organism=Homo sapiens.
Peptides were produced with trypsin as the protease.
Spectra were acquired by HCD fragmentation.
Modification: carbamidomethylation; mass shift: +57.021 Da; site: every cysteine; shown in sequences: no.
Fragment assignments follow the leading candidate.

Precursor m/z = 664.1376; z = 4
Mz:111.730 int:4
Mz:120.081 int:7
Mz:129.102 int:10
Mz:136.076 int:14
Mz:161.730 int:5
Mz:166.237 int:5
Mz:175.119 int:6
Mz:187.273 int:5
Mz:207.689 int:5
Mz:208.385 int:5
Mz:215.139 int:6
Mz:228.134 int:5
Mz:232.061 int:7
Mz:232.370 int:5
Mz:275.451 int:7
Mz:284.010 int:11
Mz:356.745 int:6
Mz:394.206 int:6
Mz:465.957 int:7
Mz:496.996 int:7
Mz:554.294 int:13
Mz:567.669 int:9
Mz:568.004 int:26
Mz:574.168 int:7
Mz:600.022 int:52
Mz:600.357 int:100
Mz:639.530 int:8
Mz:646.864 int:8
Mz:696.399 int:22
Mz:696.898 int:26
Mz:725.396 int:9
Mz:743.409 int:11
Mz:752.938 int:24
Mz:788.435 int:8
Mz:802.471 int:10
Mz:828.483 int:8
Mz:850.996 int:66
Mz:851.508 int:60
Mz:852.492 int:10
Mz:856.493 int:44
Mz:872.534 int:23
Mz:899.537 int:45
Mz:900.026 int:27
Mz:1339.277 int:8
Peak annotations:
immonium F 120.081
immonium Y 136.076
y1 175.119
y14(3+) 567.669
y15(3+) 600.022
y15(3+) isotope 600.357
y10(2+) 646.864
y11(2+) 696.399
y11(2+) isotope 696.898
b6-H2O 725.396
b6 743.409
y12(2+) 752.938
y13(2+) 802.471
y14(2+) 850.996
b7 856.493
y15(2+) 899.537
First choice: KLDLWSLPPVLVVHLKRFSYSR (confidence 0.90)
Modifications: none; Precursor mass error: -2.1 ppm; Intensity explained: 60%; Bond coverage: 8 of 21; Order not shown by the fragments: K1-S6, V13-S21